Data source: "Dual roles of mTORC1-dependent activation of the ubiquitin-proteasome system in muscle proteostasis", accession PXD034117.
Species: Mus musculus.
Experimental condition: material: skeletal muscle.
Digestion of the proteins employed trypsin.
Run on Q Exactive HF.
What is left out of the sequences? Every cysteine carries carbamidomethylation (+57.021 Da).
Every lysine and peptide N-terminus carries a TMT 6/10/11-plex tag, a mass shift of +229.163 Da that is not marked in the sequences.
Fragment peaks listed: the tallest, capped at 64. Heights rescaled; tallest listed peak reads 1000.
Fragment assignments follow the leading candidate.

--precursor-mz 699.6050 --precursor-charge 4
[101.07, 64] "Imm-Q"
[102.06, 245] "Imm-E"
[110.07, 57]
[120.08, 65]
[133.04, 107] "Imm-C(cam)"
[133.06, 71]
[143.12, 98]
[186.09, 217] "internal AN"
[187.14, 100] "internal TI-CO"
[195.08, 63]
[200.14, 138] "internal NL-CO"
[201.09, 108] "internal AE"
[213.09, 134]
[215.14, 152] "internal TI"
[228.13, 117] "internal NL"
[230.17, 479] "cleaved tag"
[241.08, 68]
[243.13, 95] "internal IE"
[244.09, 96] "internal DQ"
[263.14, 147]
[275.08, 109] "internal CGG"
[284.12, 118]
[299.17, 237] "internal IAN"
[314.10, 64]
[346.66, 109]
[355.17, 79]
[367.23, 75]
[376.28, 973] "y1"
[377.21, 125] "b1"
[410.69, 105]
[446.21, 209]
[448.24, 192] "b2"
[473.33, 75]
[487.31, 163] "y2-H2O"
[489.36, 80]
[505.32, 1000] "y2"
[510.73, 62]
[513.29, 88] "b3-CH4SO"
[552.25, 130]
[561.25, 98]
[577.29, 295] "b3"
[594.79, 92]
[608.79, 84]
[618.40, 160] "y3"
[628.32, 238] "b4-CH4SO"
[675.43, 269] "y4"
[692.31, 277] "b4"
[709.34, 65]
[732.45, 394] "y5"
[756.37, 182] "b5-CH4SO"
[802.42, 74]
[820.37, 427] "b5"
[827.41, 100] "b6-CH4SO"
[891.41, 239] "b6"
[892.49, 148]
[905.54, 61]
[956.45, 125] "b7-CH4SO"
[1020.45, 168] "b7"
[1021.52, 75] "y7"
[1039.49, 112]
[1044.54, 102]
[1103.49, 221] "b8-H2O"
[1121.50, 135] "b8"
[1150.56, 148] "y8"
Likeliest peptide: M(ox)AEDQAETIANLIEECGGLEK, 0.99
Mods: oxidation on M1 | Molecular formula: C111[13C]8H197N27[15N]2O43S2 | Calculated mass: 2794.3771 Da | Error: +4.9 ppm | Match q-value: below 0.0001 | Source protein: Importin subunit alpha-3 (Kpna4, O35343) | Residues: 441-461 | Species: Mus musculus | Measured neutral mass: 2794.391 Da | Order not shown by the fragments: I9-I13, E15-C16